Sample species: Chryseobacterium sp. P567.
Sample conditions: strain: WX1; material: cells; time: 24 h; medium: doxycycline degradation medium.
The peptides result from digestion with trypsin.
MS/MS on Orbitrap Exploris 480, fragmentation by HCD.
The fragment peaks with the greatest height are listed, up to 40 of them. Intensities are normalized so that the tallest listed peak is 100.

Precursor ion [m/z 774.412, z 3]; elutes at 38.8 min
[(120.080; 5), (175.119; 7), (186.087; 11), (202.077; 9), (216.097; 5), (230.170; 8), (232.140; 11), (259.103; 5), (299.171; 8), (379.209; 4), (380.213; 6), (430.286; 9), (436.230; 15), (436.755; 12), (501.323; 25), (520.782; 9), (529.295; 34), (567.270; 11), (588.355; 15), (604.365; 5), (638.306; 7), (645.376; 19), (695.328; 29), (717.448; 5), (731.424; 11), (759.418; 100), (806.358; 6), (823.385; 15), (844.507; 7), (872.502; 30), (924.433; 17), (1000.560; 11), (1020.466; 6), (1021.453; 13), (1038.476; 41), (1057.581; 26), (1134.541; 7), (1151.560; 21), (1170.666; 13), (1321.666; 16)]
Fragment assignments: {"759.418": "b6", "1038.476": "y10", "872.502": "b7", "695.328": "y7", "1057.581": "b9", "501.323": "b3", "1151.560": "y11", "645.376": "b5", "924.433": "y9", "1321.666": "y13", "588.355": "b4", "436.230": "y4", "823.385": "y8", "1021.453": "y10-NH3", "1170.666": "b10", "567.270": "y5", "1000.560": "b8", "731.424": "a6", "232.140": "y2", "186.087": "int(QG)", "430.286": "b2", "299.171": "int(IQG)", "230.170": "cleaved tag", "844.507": "a7", "638.306": "y6", "1134.541": "y11-NH3", "175.119": "y1", "1020.466": "y10-H2O", "806.358": "y8-NH3", "120.080": "imm F", "216.097": "int(NT)", "259.103": "int(SGN)", "379.209": "y3"}
Top hit: (tmt)-SLASGNIQGLINTQGAMGFGR
Confidence in the match: secure
Elemental formula: C96[13C]4H166N29[15N]O31S
Calculated monoisotopic mass: 2320.2161 Da
Explained intensity: 87%
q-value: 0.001
From protein: cytochrome-c oxidase (ccoN, A0AAD0YWJ4)
Precursor neutral mass: 2320.214 Da